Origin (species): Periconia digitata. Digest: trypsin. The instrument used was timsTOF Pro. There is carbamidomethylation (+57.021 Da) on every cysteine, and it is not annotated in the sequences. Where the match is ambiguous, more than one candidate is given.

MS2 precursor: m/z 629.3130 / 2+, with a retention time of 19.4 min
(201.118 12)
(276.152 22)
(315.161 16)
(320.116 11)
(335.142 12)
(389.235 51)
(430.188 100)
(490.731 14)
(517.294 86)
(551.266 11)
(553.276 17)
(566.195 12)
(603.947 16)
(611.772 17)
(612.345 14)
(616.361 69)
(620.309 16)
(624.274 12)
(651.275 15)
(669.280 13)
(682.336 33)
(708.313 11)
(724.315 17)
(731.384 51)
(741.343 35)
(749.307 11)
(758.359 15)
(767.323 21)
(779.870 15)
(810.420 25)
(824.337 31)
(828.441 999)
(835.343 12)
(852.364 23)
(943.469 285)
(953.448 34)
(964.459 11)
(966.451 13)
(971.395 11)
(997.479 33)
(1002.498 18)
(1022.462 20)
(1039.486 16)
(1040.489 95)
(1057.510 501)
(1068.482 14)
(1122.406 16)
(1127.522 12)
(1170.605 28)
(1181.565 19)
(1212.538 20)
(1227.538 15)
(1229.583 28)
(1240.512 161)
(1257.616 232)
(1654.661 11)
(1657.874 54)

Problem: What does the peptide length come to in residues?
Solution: 11 residues in total.

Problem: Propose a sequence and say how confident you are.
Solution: SLNDPDVQLEK (prob. 99%)

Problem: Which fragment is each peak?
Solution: b2+ 201.118 | y2+ 276.152 | b3+ 315.161 | y3+ 389.235 | b4+ 430.188 | y4+ 517.294 | y5+ 616.361 | parent-H2O++ 620.309 | int PDVQLE 682.336 | b7-NH3+ 724.315 | y6+ 731.384 | b7+ 741.343 | y7-H2O+ 810.420 | y7+ 828.441 | b8-NH3+ 852.364 | y8+ 943.469 | b9-H2O+ 964.459 | y9-H2O+ 1039.486 | y9-NH3+ 1040.489 | y9+ 1057.510 | y10+ 1170.605 | parent+ 1257.616

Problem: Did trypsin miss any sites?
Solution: None were missed.

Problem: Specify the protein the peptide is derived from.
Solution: Heat shock protein Hsp88 (PDIGIT_LOCUS334, A0A9W4U1M1), residues 74 to 84.